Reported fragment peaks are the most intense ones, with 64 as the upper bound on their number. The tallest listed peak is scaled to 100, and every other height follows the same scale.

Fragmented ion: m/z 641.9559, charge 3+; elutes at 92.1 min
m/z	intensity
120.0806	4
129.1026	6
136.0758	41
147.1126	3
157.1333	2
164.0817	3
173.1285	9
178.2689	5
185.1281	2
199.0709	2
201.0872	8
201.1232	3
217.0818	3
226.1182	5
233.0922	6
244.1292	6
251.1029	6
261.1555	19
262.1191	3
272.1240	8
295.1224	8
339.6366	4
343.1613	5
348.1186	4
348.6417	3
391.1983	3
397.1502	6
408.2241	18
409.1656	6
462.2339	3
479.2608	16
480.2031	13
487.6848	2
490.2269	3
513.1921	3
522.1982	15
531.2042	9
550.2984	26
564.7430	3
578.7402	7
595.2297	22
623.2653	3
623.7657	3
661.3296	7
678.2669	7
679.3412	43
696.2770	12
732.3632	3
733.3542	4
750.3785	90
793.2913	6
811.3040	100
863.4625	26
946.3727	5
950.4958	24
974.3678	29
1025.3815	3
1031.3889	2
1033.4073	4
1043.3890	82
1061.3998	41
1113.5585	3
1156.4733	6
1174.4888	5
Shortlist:
1. [Delta:H(2)C(2)]-HMNADTDYSIAEAAFNK (prob. 65%)
Annotated peaks:
| m/z | ion |
|---|---|
| 147.11 | y1 |
| 261.16 | y2 |
| 408.22 | y3 |
| 479.26 | y4 |
| 550.30 | y5 |
| 679.34 | y6 |
| 750.38 | y7 |
| 863.46 | y8 |
| 950.50 | y9 |
| 1113.56 | y10 |
| 164.08 | b1 |
| 295.12 | b2 |
| 409.17 | b3 |
| 480.20 | b4 |
| 595.23 | b5 |
| 696.28 | b6 |
| 348.64 | b6++ |
| 811.30 | b7 |
| 974.37 | b8 |
| 487.68 | b8++ |
| 1061.40 | b9 |
| 531.20 | b9++ |
| 1174.49 | b10 |
| 623.27 | b11++ |
| 129.10 | y1-H2O |
| 244.13 | y2-NH3 |
| 391.20 | y3-NH3 |
| 462.23 | y4-NH3 |
| 661.33 | y6-H2O |
| 732.36 | y7-H2O |
| 733.35 | y7-NH3 |
| 678.27 | b6-H2O |
| 339.64 | b6-H2O++ |
| 793.29 | b7-H2O |
| 397.15 | b7-H2O++ |
| 1043.39 | b9-H2O |
| 522.20 | b9-H2O++ |
| 1156.47 | b10-H2O |
| 578.74 | b10-H2O++ |
| 946.37 | a8 |
| 1033.41 | a9 |
| 157.13 | internal IA-CO |
| 173.13 | internal SI-CO |
| 185.13 | internal IA |
| 199.07 | internal DT-H2O |
| 201.09 | internal AE |
| 201.12 | internal SI |
| 217.08 | internal DT |
| 233.09 | internal YS-H2O |
| 251.10 | internal YS |
| 262.12 | internal FN |
| 272.12 | internal AEA |
| 343.16 | internal AEAA |
| 120.08 | imm. F |
| 136.08 | imm. Y |
| 623.77 | b11++ M+1 |

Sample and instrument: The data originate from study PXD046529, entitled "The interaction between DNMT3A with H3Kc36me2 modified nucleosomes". Taxonomy: Homo sapiens. Conditions of this sample: material: recombinant DNMT3A1 (1-427) in complex with H3Kc36me2 nucleosomes; treatment: EDC/sulfo-NHS cross-linking; extract: gel bands above DNMT3A1 1-427, tryptic digest. Proteolysis was carried out with trypsin. Measurements were performed with Orbitrap Fusion Lumos as the instrument.